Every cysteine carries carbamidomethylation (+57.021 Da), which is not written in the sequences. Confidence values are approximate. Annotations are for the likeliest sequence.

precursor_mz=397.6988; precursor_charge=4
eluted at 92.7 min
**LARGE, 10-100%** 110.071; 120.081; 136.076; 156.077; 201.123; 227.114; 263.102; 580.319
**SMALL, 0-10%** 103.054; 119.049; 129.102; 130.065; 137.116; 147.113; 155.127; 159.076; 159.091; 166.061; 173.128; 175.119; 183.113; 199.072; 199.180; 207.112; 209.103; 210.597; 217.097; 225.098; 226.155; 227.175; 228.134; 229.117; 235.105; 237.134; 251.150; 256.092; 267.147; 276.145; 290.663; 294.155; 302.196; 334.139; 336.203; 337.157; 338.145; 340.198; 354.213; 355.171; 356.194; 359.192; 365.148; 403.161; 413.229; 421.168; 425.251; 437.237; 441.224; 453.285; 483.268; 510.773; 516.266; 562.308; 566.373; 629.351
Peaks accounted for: 156.077 is y1; 227.114 is y2; 355.171 is y3; 483.268 is y4; 580.319 is y5; 290.663 is y5++; 359.192 is y6++; 437.237 is y8++; 510.773 is y9++; 263.102 is b2; 334.139 is b3; 421.168 is b4; 209.103 is y2-H2O; 338.145 is y3-NH3; 403.161 is b4-H2O; 235.105 is a2; 159.076 is internal-AS; 226.155 is internal-PK; 237.134 is internal-VH; 294.155 is internal-GVH; 354.213 is internal-PKQ; 425.251 is internal-PKQA; 441.224 is internal-FGVH; 110.071 is H immonium; 120.081 is F immonium
Match: FDASFFGVHPKQAH - near certain, 99%
Modifications: none | Theoretical neutral mass: 1586.7630 Da | Mass error: +1.9 ppm | Matched intensity: 64% | Bond coverage: 11 of 13 | Protein's organism: Homo sapiens | Neutral mass: 1586.766 Da

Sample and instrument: Biological source: Homo sapiens. Experimental condition: material: breast tumour tissue (FFPE) spiked with super-SILAC mix. For these spectra the fragmentation method was HCD.